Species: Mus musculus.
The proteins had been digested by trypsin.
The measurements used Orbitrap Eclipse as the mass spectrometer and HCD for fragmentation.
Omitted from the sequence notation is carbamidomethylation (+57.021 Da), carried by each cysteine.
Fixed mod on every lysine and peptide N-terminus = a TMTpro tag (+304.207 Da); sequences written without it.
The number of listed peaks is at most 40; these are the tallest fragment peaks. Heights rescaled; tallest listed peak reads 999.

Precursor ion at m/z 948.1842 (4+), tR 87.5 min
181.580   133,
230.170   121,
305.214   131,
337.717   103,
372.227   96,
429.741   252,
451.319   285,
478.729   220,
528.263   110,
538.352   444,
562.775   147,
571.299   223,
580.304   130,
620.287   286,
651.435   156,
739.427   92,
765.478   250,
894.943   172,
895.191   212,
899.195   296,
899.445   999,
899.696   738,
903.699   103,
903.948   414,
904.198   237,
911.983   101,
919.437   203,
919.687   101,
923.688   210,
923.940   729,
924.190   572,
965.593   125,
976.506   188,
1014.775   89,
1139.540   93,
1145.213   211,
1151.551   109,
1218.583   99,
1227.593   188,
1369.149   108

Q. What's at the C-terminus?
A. Lysine, i.e. K.

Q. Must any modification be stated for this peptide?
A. Yes. Modification list: phosphorylation on S4 and phosphorylation on S7.

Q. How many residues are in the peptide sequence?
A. It contains 26 residues.

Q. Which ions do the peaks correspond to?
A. 305.21 is cleaved tag, 337.72 is b3++, 372.23 is b4-H3PO4++, 429.74 is b5-H3PO4++, 451.32 is y1+, 478.73 is b5++, 528.26 is b6++, 538.35 is y2+, 562.78 is b7-H3PO4++, 620.29 is b8-H3PO4++, 651.44 is y3+, 739.43 is y10++, 765.48 is y4+, 911.98 is y13++, 923.69 is p-H3PO4++++, 923.94 is p-H3PO4++++ 13C, 924.19 is p-H3PO4++++ 13C2, 965.59 is y6+, 976.51 is y14++, 1218.58 is y18-NH3++

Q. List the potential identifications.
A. {"NVRS[Phospho]DVS[Phospho]DQEEDEESERCPVSINLSK": 0.98}

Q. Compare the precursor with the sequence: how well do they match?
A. Theoretical m/z = 948.1847, thus error = -0.6 ppm.

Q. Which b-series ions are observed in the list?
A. b3, b5 and b6.

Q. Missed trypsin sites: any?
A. Missed sites: 2, after R3 and R17.